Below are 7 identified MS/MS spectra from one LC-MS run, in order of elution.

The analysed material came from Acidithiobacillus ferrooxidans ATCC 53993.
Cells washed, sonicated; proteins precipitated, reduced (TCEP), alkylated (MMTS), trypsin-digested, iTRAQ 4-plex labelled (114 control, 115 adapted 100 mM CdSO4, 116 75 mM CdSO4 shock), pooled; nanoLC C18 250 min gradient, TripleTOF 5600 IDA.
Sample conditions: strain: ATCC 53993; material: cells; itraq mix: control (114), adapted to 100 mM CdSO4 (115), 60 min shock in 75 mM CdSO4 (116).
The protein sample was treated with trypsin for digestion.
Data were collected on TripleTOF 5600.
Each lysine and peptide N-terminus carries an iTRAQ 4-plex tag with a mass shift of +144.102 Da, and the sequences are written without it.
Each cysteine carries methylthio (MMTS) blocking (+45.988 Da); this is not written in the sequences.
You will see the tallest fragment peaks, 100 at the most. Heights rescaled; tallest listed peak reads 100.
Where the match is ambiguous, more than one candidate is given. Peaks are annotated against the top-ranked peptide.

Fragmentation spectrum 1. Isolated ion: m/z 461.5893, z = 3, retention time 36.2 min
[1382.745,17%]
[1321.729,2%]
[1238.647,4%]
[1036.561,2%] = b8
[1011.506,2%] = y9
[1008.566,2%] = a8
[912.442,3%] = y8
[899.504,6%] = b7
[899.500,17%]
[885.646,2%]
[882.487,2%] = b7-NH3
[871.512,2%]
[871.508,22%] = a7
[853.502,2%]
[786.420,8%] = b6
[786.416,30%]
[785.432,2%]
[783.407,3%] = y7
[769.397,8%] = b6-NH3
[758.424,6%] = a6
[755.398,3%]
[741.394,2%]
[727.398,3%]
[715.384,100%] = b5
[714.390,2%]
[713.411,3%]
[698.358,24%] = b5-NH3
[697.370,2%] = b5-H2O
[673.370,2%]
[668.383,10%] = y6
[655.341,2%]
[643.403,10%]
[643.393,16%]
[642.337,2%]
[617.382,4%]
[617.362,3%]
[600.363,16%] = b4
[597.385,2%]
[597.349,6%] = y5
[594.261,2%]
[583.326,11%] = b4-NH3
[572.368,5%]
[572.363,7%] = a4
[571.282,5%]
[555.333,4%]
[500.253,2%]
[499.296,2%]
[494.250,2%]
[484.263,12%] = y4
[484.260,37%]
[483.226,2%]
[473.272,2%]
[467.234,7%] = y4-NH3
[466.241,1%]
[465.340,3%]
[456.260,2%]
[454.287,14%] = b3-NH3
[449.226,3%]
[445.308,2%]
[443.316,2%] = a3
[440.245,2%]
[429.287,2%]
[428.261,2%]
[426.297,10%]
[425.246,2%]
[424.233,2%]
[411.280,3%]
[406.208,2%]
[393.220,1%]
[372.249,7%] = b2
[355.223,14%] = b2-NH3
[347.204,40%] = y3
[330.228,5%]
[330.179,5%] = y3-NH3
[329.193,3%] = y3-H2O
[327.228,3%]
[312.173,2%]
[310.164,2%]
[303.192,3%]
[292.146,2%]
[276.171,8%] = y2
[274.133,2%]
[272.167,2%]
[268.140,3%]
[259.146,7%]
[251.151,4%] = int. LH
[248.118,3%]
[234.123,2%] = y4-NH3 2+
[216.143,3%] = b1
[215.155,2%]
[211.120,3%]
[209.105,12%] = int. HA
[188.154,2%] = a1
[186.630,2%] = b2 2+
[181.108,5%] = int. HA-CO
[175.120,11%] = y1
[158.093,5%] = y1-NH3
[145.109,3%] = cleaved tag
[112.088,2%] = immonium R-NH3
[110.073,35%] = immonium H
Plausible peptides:
* ARVEDALHATR - almost certain, 99%
Error: -6.3 ppm
Bonds covered: 10 of 10
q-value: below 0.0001
Neutral mass: 1381.746 Da

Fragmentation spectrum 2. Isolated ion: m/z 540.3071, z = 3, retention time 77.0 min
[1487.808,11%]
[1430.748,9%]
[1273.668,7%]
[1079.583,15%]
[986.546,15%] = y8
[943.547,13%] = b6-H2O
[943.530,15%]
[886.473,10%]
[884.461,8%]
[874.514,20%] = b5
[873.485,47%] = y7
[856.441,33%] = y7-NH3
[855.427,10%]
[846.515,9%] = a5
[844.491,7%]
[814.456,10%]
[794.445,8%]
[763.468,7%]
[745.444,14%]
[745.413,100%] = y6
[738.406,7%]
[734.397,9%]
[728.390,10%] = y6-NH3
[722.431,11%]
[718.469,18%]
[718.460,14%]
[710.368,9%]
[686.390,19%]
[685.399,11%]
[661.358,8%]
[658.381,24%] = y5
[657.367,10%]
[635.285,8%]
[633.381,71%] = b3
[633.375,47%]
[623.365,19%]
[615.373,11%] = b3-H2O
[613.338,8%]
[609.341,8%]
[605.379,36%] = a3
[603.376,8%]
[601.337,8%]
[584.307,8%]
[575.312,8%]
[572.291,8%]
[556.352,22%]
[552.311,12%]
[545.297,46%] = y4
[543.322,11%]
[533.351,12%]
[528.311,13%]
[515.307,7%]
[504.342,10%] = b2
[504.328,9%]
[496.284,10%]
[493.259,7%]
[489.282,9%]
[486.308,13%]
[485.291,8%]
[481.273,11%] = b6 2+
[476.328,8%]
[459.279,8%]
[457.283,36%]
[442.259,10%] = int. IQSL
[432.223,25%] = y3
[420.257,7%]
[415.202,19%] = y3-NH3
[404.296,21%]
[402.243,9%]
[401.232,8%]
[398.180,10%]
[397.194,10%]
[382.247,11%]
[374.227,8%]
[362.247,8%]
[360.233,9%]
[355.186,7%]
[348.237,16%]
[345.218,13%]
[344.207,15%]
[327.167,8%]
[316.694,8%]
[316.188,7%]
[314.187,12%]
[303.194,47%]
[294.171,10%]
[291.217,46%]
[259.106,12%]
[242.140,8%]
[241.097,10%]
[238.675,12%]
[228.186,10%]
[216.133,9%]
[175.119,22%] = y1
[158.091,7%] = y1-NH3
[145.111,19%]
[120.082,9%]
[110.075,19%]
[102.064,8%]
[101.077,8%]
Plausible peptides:
* KSEIQSLLQER - almost certain, 99%
Error: -18.4 ppm
Bonds covered: 8 of 10
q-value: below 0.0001
Neutral mass: 1617.899 Da

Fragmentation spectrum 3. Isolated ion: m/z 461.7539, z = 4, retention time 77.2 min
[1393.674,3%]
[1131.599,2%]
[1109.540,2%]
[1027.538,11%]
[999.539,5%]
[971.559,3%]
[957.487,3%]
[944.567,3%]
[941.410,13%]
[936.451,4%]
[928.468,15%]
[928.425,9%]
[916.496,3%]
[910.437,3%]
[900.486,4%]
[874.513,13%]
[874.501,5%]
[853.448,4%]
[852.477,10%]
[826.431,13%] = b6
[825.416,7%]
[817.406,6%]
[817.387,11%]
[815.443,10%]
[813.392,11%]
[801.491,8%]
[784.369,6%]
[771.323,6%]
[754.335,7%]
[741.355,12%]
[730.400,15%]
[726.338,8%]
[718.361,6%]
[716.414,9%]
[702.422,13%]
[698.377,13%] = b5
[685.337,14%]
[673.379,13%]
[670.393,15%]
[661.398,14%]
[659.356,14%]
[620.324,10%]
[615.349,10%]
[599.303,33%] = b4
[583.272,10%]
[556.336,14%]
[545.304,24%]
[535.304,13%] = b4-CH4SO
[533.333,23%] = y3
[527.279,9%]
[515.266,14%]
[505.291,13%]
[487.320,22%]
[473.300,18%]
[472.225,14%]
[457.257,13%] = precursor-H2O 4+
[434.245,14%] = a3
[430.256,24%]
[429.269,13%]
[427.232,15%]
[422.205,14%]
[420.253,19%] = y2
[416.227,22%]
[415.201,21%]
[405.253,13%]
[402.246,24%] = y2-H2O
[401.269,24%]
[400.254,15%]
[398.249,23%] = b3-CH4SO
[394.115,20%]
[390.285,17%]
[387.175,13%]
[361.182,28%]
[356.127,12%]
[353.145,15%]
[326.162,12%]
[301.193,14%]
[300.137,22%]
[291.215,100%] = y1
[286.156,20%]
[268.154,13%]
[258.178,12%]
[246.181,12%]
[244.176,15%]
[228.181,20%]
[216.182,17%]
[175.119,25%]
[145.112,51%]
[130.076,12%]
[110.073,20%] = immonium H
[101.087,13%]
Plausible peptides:
* M(ox)GIHVQSLTPSIEK - highly likely, 90%
Error: -13.6 ppm
Bonds covered: 6 of 13
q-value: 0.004
Neutral mass: 1842.986 Da

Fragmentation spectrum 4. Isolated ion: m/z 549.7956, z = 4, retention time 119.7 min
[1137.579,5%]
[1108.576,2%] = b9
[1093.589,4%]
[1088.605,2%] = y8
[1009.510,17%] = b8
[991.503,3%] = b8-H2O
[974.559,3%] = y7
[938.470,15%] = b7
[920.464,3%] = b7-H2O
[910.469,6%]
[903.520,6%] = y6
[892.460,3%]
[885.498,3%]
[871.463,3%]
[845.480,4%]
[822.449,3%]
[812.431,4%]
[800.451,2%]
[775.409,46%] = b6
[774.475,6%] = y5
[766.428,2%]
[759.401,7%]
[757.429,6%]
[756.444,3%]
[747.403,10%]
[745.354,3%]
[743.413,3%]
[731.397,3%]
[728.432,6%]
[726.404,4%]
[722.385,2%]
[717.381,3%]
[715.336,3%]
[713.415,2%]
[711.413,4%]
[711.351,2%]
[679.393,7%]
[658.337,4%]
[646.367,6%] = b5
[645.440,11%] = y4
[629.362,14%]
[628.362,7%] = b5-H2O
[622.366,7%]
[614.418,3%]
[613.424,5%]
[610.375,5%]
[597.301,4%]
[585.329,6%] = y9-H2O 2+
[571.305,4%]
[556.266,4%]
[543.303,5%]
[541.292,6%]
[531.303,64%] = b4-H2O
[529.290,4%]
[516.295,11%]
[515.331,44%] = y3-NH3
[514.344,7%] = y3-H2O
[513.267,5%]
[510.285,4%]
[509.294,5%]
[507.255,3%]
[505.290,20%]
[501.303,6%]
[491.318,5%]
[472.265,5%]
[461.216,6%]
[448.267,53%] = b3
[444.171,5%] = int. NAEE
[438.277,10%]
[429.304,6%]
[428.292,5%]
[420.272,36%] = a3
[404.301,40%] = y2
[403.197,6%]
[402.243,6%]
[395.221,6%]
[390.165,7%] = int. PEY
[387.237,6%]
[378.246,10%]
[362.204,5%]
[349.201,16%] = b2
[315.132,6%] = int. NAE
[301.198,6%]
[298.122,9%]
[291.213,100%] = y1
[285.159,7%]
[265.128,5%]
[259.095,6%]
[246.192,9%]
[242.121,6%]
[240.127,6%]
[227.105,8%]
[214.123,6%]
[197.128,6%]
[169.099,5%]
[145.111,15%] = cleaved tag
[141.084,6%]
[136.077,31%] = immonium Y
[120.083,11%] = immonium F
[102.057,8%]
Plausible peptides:
* FGVTPEYAVNAEELQIK - almost certain, 99%
Error: -8.4 ppm
Bonds covered: 13 of 16
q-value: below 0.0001
Neutral mass: 2195.153 Da

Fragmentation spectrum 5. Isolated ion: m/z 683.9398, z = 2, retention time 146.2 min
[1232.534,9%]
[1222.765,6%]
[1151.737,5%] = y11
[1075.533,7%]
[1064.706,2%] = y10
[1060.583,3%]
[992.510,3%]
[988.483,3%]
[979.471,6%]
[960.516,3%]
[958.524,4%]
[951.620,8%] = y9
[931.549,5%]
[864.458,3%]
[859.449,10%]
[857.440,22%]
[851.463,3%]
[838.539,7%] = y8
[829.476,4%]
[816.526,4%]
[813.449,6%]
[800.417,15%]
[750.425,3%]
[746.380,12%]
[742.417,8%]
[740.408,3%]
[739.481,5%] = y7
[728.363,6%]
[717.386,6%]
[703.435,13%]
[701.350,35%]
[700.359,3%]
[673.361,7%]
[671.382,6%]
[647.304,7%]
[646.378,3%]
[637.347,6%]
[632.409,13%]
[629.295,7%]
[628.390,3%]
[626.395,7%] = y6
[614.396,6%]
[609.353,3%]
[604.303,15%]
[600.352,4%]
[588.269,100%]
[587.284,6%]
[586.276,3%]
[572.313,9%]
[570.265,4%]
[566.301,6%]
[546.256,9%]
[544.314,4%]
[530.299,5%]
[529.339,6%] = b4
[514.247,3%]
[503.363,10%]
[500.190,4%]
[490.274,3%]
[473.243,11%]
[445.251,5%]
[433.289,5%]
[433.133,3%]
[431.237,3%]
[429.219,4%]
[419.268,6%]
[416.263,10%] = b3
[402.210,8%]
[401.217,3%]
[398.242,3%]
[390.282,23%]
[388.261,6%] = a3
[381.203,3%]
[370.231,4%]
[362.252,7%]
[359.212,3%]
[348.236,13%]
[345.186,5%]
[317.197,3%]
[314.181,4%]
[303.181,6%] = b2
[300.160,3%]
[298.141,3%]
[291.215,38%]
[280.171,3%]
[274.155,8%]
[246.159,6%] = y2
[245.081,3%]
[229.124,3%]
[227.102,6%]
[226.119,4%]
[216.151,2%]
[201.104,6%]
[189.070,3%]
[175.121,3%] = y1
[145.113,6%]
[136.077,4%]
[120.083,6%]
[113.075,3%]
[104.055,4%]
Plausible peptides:
* ASILVLGPLLAR - highly likely, 90%
Error: -13.1 ppm
Bonds covered: 8 of 11
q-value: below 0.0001
Neutral mass: 1365.865 Da
Probable co-eluting peptide: EAGADIVGMEDLAELVK [z=3] - y1 291.215, b2 345.186, y2 390.282, b3 402.210, b4 473.243, y3 503.363, b5 588.269, y4 632.409, b6 701.350, y6 816.526, b8 857.440, y7 931.549, b9 988.483

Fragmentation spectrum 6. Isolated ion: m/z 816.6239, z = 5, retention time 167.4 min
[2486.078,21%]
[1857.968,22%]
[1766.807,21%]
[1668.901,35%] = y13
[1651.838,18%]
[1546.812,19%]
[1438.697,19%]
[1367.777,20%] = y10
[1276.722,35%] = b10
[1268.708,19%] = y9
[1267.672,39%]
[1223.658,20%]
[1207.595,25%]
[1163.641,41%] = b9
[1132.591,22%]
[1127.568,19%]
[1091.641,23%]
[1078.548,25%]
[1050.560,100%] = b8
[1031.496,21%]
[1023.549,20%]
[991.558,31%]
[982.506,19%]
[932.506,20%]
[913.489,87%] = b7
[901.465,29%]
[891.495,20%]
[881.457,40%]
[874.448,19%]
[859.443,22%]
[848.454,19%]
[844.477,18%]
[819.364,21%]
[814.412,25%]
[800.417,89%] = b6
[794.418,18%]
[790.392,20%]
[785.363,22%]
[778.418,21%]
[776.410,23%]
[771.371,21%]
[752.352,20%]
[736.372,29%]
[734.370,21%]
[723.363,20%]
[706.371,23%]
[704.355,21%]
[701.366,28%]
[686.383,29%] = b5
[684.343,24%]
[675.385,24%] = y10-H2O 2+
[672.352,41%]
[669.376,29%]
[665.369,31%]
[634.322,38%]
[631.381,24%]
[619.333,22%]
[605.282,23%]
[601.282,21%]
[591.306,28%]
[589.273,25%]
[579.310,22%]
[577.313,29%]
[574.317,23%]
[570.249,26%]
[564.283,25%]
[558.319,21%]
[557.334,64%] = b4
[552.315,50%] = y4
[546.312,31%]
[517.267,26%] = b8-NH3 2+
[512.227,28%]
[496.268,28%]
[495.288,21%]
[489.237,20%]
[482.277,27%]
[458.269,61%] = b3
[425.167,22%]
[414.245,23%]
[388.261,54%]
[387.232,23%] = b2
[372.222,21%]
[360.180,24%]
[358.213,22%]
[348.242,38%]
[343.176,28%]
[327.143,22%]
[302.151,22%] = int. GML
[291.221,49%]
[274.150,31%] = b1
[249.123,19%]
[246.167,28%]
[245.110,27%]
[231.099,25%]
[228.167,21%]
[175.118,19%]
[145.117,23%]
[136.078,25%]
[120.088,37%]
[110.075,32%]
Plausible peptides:
* ELAVENIHLIPDGNGEFTEGMGMLVDKSELGFGK - highly likely, 90%
Error: +1.8 ppm
Bonds covered: 14 of 33
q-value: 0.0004
Neutral mass: 4078.083 Da

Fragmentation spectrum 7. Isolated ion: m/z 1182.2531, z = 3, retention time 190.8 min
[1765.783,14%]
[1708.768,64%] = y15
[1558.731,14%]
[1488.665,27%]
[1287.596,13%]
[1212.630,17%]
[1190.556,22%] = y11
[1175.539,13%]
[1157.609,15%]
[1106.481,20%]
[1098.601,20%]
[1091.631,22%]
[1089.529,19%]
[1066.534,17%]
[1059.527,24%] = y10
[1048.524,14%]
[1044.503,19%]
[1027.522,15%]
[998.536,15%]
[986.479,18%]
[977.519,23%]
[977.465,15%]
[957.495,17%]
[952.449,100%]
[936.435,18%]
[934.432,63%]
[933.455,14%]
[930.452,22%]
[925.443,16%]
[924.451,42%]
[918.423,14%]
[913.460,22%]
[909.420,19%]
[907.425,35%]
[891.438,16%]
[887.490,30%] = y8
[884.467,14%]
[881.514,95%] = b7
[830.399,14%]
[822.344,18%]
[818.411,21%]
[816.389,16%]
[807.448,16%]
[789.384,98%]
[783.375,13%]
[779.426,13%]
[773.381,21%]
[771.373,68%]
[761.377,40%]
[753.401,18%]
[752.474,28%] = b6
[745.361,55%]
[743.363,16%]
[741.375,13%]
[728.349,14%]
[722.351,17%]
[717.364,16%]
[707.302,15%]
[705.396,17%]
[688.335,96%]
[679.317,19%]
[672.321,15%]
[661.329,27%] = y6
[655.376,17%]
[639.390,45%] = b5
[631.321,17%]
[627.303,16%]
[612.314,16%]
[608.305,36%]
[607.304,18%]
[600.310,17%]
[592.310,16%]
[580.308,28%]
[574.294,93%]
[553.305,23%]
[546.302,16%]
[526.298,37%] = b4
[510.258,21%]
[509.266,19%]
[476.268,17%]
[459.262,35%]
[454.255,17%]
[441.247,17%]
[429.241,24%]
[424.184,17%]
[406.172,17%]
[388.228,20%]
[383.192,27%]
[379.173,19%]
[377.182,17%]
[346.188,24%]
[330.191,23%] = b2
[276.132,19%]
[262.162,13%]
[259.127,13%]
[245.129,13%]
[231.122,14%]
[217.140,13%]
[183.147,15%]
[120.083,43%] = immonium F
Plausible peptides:
* ANPVLLEPIFAVEVVTPEEYMGDIIGDINSR - highly likely, 90%
Error: -25.9 ppm
Bonds covered: 10 of 30
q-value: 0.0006
Neutral mass: 3543.737 Da